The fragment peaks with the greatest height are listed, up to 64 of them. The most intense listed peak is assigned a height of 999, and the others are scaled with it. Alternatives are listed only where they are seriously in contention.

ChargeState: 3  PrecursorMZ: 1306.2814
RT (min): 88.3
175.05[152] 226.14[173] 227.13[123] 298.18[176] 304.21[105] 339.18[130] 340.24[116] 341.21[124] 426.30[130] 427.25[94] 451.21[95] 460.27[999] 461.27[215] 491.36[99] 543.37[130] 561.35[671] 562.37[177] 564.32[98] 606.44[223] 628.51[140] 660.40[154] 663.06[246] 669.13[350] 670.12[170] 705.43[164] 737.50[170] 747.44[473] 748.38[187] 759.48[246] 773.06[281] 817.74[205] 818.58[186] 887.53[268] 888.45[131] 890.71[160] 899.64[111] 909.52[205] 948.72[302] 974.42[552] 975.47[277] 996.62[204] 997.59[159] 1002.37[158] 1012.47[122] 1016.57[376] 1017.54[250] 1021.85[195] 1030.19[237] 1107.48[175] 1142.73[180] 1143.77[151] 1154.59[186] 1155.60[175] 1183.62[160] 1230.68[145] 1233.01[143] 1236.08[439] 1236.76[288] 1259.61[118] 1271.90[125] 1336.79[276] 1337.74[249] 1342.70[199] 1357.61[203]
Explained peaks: {"y1 +R": 175.05, "y4 +PST": 460.27, "y5 +T": 561.35, "y6 +V": 660.40, "y7 +S": 747.44, "y10 +PTA": 1016.57, "y11 +S(+79.97)": 1183.62, "y13 +SS": 1357.61, "y18++": 948.72, "b7": 759.48, "b9 +GA": 887.53, "b10 +S": 974.42, "b14": 1342.70, "b15++ +M": 737.50, "b16++ +A": 773.06, "y13-H3PO4": 1259.61, "y4 isotope": 461.27, "y5 isotope": 562.37, "y7 isotope": 748.38, "b9 isotope": 888.45, "b10 isotope": 975.47, "y10 isotope": 1017.54}
Leading candidate: RDISASEGASPASLMAMGTTSPQLSLSSS(+79.97)PTASVTPSTR
Match probability: 90%
Alternatives: nothing close
Elemental formula: C157H267N46O64PS2
Mass error: -0.2 ppm
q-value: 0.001
From protein: Cytospin-A (Specc1l, Q2KN98)
Position in protein: 954-992
Precursor neutral mass: 3915.822 Da

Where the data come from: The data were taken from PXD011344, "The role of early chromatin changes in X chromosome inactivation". Sample: Mus musculus. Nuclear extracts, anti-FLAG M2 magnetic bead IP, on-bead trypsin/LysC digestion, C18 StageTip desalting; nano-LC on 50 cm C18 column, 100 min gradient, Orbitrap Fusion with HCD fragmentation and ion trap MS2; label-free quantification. Experimental condition: strain: TX1072 female embryonic stem cell line or derived clone; material: embryonic stem cell nuclear extract; extract: anti-FLAG immunoprecipitation, on-bead digest. The peptides result from digestion with trypsin. The spectra come from Orbitrap Fusion, and fragmentation was by HCD. The fragment scans are low resolution (about ±0.5 m/z).